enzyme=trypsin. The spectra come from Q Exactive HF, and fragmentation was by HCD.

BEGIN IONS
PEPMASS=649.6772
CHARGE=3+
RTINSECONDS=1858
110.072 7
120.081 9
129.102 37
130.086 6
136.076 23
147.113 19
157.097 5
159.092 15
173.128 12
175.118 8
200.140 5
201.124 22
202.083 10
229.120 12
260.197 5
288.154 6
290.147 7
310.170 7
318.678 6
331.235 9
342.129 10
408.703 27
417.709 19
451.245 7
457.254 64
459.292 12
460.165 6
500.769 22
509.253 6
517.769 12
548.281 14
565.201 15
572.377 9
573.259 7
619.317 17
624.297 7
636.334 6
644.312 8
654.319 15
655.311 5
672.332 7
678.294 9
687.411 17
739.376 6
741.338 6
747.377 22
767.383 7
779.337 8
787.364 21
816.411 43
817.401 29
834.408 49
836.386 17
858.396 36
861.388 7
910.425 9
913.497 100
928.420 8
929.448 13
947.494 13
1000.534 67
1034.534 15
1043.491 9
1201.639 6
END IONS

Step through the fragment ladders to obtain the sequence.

The precursor ion at m/z 649.6772 carries charge 3+, so its neutral mass is 1946.010 Da.

y ladder, read from the C-terminal end, beginning with water plus a proton (19.018):
y1 147.113: +128.095 = K
y2 260.197: +113.084 = L/I
y3 331.235: +71.038 = A
y4 459.292: +128.057 = Q
y5 572.377: +113.085 = L/I
y6 687.411: +115.034 = D
y8 913.497: +226.086 = a gap (could be E + P, in either order)
y9 1000.534: +87.037 = S
Subtracting the last y ion from MH+: 946.48 = a gap (residues unknown)

The b ions, taken from the N-terminus, build up from a proton (1.007):
b2 200.140: +199.133 = a gap (could be A + K, in either order)
b? 548.281: +348.141 = a gap (residues unknown)
b? 619.317: +71.036 = A
b? 747.377: +128.060 = Q
b? 834.408: +87.031 = S
b? 947.494: +113.086 = L/I
b? 1034.534: +87.040 = S

From these steps alone: [199.133][348.141]AQSLS[226.086]DLQALK. I and L are not distinguished.

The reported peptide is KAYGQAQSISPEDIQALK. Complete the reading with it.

- KA: calculated 199.132, observed 199.133
- YGQ: calculated 348.143, observed 348.141
- PE: calculated 226.095, observed 226.086
Peptide mass: 1946.011 Da (calculated).

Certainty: 99%
Peak identities:
mz,ion
129.102,y1-H2O+
130.086,y1-NH3+
136.076,Imm-Y
147.113,y1+
173.128,internal SI-CO
200.140,b2+
201.124,internal SI
229.120,internal DI
260.197,y2+
288.154,internal SIS
331.235,y3+
342.129,internal PED
408.703,b8-H2O++
417.709,b8++
457.254,y8++
459.292,y4+
500.769,y9++
509.253,b10-NH3++
517.769,b10++
548.281,b5+
572.377,y5+
619.317,b6+
687.411,y6+
747.377,b7+
816.411,b8-H2O+
834.408,b8+
913.497,y8+
947.494,b9+
1000.534,y9+
1034.534,b10+
Likely co-fragmented peptide: SNEEILAM(ox)NAAYQDAYK, 3+, precursor 649.63. Ions: b2+ 202.083, b4+ 460.165, y5+ 624.297, y6+ 787.364, y7+ 858.396